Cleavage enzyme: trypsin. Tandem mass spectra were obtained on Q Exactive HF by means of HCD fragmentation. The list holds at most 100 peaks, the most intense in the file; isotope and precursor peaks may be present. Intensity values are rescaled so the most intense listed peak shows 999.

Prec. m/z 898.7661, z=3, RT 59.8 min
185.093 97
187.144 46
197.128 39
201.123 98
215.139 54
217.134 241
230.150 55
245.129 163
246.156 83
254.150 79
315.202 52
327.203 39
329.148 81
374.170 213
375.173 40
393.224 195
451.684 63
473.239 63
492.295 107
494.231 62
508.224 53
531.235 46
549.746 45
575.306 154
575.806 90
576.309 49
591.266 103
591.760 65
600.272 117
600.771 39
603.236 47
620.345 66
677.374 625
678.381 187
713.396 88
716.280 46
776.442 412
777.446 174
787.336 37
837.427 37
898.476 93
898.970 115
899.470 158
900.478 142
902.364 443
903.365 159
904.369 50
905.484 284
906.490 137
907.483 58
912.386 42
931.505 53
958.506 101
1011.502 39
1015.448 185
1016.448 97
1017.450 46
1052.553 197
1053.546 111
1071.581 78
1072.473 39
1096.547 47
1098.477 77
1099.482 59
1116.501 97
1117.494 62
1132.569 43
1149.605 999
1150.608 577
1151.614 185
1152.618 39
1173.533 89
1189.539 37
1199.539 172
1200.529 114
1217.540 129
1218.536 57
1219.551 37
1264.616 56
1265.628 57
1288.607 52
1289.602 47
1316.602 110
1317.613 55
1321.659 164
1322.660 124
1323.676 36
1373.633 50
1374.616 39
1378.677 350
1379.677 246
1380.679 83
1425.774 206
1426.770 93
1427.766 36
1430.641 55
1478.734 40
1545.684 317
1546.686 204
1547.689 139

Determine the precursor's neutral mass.
2693.276 Da, where the mass equals 3 times (m/z − 1.00728).

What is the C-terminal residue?
Arginine (R).

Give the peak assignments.
246.156 y2+ +AR, 393.224 y3+ +F, 492.295 y4+ +V, 620.345 y5+ +Q, 677.374 y6+ +G, 776.442 y7+ +V, 905.484 y8+ +E, 1052.553 y9+ +F, 1149.605 y10+ +P, 575.306 y10++, 1321.659 y12+ +GD, 1378.677 y13+ +G, 787.336 b6+, 902.364 b7+ +D, 451.684 b7++, 1015.448 b8+ +I, 508.224 b8++, 1116.501 b9+ +T, 1217.540 b10+ +T, 1316.602 b11+ +V, 1373.633 b12+ +G, 1430.641 b13+ +G, 1545.684 b14+ +D, 1132.569 y10-NH3+, 1098.477 b9-H2O+, 549.746 b9-H2O++, 1199.539 b10-H2O+, 600.272 b10-H2O++, 187.144 internal-IT-CO, 197.128 internal-IT-H2O, 201.123 internal-TV, 215.139 internal-IT, 217.134 internal-PF-CO, 245.129 internal-PF, 329.148 internal-VGGD, 374.170 internal-PFE, 473.239 internal-PFEV, 375.173 internal-PFE isotope, 575.806 y10++ isotope, 576.309 y10++ 2nd isotope, 600.771 b10-H2O++ isotope, 678.381 y6+ isotope, 777.446 y7+ isotope, 903.365 b7+ isotope, 904.369 b7+ 2nd isotope, 906.490 y8+ isotope, 1016.448 b8+ isotope, 1017.450 b8+ 2nd isotope, 1099.482 b9-H2O+ isotope, 1150.608 y10+ isotope, 1151.614 y10+ 2nd isotope, 1152.618 y10+ 3rd isotope, 1218.536 b10+ isotope, 1317.613 b11+ isotope, 1322.660 y12+ isotope, 1379.677 y13+ isotope, 1380.679 y13+ 2nd isotope, 1546.686 b14+ isotope, 1547.689 b14+ 2nd isotope

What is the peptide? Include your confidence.
WADREEDITTVGGDPFEVGQVFAR
Confidence in the match: 0.99

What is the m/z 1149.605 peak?
Ion y10+ is the peak at m/z 1149.605: the last 10 residues (PFEVGQVFAR), charge 1+.

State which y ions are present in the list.
y2, y3, y4, y5, y6, y7, y8, y9, y10, y12 and y13.